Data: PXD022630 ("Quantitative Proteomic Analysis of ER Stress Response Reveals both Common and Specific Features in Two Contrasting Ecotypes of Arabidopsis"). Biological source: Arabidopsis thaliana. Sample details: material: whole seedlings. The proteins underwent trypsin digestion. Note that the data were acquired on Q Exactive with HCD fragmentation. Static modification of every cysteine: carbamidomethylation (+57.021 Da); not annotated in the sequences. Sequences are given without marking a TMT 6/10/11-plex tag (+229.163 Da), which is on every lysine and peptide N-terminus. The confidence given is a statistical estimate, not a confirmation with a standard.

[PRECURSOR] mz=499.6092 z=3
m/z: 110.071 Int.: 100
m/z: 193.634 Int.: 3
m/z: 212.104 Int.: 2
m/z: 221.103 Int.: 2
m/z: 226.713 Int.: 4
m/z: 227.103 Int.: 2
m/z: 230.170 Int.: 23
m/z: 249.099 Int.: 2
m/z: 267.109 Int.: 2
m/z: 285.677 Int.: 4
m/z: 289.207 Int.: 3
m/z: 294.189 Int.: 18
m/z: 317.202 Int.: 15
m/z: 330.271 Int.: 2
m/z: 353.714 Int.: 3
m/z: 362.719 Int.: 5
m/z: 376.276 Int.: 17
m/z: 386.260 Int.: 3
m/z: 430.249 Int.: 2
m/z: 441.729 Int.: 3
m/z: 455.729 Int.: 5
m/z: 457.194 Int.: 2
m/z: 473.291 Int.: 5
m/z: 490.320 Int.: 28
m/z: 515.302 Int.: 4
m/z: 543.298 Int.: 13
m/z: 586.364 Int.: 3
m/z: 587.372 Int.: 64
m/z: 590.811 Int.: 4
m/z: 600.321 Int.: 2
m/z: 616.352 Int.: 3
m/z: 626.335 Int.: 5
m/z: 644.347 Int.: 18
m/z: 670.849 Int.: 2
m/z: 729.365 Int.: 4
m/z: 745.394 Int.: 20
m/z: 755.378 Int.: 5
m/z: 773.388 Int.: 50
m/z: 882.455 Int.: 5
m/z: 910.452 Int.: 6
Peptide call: SPETEHPNK
Conf.: highly likely
Formula: C59[13C]8H107N15[15N]2O21
Theoretical neutral mass: 1495.8037 Da
Explained intensity: 94%
Bond coverage: 7 of 8
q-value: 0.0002
Protein: Probable cinnamyl alcohol dehydrogenase 9 (CAD9, P42734)
Position in protein: 4-12
Species: Arabidopsis thaliana
Precursor neutral mass: 1495.806 Da
Residues whose order the peaks leave open: P2-E3
Peaks accounted for:
- 376.276: y1+
- 490.320: y2+
- 587.372: y3+
- 294.189: y3++
- 362.719: y4++
- 590.811: y8++
- 317.202: b1+
- 543.298: b3+
- 644.347: b4+
- 773.388: b5+
- 910.452: b6+
- 455.729: b6++
- 473.291: y2-NH3+
- 285.677: y3-NH3++
- 626.335: b4-H2O+
- 755.378: b5-H2O+
- 289.207: a1+
- 386.260: a2+
- 515.302: a3+
- 616.352: a4+
- 745.394: a5+
- 882.455: a6+
- 212.104: int(PN)
- 227.103: int(PE)
- 249.099: int(EH-H2O)
- 267.109: int(EH)
- 457.194: int(PETE)
- 110.071: immonium H
- 230.170: cleaved tag